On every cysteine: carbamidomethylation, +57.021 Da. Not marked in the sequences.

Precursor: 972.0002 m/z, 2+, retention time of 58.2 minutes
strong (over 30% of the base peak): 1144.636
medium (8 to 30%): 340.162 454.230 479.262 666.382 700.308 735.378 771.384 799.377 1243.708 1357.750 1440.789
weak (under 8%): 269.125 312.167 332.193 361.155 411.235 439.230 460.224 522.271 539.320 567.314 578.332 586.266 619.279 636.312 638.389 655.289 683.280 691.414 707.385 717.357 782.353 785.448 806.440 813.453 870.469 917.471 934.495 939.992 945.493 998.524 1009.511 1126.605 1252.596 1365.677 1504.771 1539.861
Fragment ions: 269.13 is b4, 312.17 is a5, 332.19 is y3, 340.16 is b5, 361.16 is VM(+15.99)N internal, 411.24 is a6, 439.23 is b6, 454.23 is PLQD internal, 460.22 is VM(+15.99)NV internal, 479.26 is y4, 522.27 is b7-CH4SO, 567.31 is PLQDL internal, 578.33 is y5, 586.27 is b7, 636.31 is b8-CH4SO, 666.38 is PLQDLV internal, 683.28 is b8-NH3, 691.41 is y6, 700.31 is b8, 735.38 is b9-CH4SO, 771.38 is a9, 782.35 is b9-NH3, 799.38 is b9, 806.44 is y7, 917.47 is y8-NH3, 934.50 is y8, 1009.51 is b11, 1144.64 is y10, 1243.71 is y11, 1252.60 is b13, 1357.75 is y12, 1365.68 is b14, 1440.79 is y13-CH4SO, 1504.77 is y13, 1539.86 is y14-CH4SO
Top hit: PGGGAVM(+15.99)NVPLQDLVFGQK (99%)
Mods: oxidation on M7 | Calculated monoisotopic mass: 1941.9982 Da | Error: -6.4 ppm | Backbone bonds with an ion: 12 of 18 | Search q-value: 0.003 | From protein: Enoyl reductase (ER) domain-containing protein (PPAR00522_LOCUS15430, A0A7S0VAU5) | Protein positions: 345-363 | Observed mass: 1941.986 Da

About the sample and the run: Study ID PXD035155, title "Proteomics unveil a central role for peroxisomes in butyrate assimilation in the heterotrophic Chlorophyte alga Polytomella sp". Taxonomy: Polytomella sp. SAG 198.80. The sample: strain: SAG 198.80; material: cells; medium: HBP medium with butyrate (1 gC/L); time: exponential growth phase. The protein sample was treated with trypsin for digestion. The peptides were measured on Q Exactive HF.